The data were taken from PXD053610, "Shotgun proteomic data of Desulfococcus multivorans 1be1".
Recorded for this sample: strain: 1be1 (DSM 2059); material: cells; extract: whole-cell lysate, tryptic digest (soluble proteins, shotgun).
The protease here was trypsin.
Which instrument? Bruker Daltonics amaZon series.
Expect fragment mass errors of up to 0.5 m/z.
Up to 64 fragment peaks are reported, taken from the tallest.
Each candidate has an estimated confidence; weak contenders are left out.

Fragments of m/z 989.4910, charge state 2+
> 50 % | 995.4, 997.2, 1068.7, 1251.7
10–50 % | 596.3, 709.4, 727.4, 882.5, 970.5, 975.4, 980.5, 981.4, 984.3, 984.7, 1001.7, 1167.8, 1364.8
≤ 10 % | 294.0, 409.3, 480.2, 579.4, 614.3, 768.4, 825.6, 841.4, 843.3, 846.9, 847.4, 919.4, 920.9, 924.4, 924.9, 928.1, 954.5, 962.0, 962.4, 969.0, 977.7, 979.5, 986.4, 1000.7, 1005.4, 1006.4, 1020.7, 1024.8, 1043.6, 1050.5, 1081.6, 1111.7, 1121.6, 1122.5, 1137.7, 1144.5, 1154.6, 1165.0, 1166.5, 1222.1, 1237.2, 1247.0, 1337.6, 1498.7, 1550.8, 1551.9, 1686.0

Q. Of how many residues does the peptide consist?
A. 19 residues.

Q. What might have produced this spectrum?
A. TIAAAGEIPALEDFVADFK, probability 99%

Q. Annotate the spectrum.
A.
ion	m/z
y3	409.3
y4	480.2
y5	579.4
y7	841.4
y8	970.5
y10	1154.6
y11	1251.7
y12	1364.8
y14	1550.8
y17^2	882.5
b7	614.3
b8	727.4
b12	1137.7
b15	1498.7
b7-H2O	596.3
b16-H2O	1551.9
b8-H2O or y6-NH3	709.4
p-H2O^2	980.5

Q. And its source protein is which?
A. 3-methylmercaptopropionyl-CoA dehydrogenase (dsmv_2196, S7V9K7), residues 476 to 494.